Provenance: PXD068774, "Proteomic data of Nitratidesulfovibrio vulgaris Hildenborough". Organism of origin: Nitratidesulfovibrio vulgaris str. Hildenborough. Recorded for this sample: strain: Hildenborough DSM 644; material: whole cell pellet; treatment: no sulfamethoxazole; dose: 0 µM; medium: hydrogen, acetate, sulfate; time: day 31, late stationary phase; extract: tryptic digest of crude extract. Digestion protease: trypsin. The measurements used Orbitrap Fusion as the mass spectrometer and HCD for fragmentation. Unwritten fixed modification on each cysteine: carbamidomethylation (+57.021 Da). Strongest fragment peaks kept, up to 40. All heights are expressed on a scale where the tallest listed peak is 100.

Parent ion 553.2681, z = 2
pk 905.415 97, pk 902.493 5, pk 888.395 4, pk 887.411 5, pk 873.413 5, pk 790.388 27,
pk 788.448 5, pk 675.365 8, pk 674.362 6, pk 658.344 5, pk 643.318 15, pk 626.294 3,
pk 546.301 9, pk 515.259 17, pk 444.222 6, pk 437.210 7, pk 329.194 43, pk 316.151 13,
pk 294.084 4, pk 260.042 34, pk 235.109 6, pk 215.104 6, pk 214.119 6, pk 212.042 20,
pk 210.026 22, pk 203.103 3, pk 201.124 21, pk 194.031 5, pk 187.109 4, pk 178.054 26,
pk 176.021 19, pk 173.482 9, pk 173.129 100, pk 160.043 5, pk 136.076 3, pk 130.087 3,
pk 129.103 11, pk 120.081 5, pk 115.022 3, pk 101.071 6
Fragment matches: 101.071 immonium Q, 120.081 immonium F, 173.129 a2, 187.109 internal VD-CO, 201.124 b2, 215.104 internal VD, 316.151 b3, 329.194 y3, 444.222 y4, 515.259 y5, 626.294 y6-NH3, 643.318 y6, 790.388 y7, 887.411 y8-H2O, 888.395 y8-NH3, 905.415 y8
Candidates:
#1 TVDFQADGPR, probability 0.99
Chemical formula: C47H72N14O17; Cleavages seen: 6 of 9; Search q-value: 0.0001; Protein match: Translation initiation factor IF-2 (infB, Q72ER1); Protein positions: 453-462; Species: Nitratidesulfovibrio vulgaris; Precursor neutral mass: 1104.522 Da